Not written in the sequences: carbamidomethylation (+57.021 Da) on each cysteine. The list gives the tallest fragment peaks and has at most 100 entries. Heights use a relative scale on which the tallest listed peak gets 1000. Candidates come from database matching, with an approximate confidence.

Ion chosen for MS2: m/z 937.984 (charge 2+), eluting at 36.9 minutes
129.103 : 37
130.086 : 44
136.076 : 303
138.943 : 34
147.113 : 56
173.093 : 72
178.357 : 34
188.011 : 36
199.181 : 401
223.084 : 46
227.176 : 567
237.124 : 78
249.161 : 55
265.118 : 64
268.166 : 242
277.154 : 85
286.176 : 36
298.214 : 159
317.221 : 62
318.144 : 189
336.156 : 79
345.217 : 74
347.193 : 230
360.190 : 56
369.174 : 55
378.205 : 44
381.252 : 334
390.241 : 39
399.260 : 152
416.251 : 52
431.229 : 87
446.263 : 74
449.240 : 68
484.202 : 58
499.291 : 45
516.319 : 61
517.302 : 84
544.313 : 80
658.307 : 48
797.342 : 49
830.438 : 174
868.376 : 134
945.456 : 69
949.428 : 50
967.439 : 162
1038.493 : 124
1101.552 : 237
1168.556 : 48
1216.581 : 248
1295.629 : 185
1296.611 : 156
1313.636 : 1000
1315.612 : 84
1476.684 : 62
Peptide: LLATYPN[+0.9840]GVDGQQAVAEK
Probability correct: 0.99
Next best: -
Modified residues: deamidation on N7; Calculated mass: 1873.9422 Da; Share of listed intensity explained: 79%; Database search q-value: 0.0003; Protein's organism: Sordaria macrospora; Precursor neutral mass: 1873.953 Da; Order not fixed by the main ion series: G8-V9, G11-Q13, A16-E17
Labelled peaks: 1313.636 -> y13, 227.176 -> b2, 199.181 -> a2, 381.252 -> b4-H2O, 136.076 -> immonium Y, 1216.581 -> y12, 268.166 -> int LAT-H2O, 1101.552 -> y11, 347.193 -> y3, 318.144 -> int ATY-H2O, 1295.629 -> y13-H2O, 830.438 -> y8, 298.214 -> b3, 1296.611 -> y13-NH3, 399.260 -> b4, 517.302 -> y5, 544.313 -> b5-H2O, 336.156 -> int ATY, 237.124 -> int TY-CO, 446.263 -> y4, 173.093 -> int AT, 945.456 -> y9, 449.240 -> int LATY, 265.118 -> int TY, 1476.684 -> y14, 484.202 -> int PN[+0.9840]GVD, 147.113 -> y1, 369.174 -> int PN[+0.9840]GV, 499.291 -> y5-H2O, 130.086 -> y1-NH3, 129.103 -> y1-H2O, 286.176 -> int LAT

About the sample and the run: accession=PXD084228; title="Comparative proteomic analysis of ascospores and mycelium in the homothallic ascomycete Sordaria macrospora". The sample was taken from Sordaria macrospora. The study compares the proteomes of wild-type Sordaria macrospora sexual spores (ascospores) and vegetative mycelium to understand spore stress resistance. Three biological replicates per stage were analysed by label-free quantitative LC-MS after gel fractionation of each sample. Proteolysis: trypsin. Instrument = Q Exactive HF; fragmentation = HCD.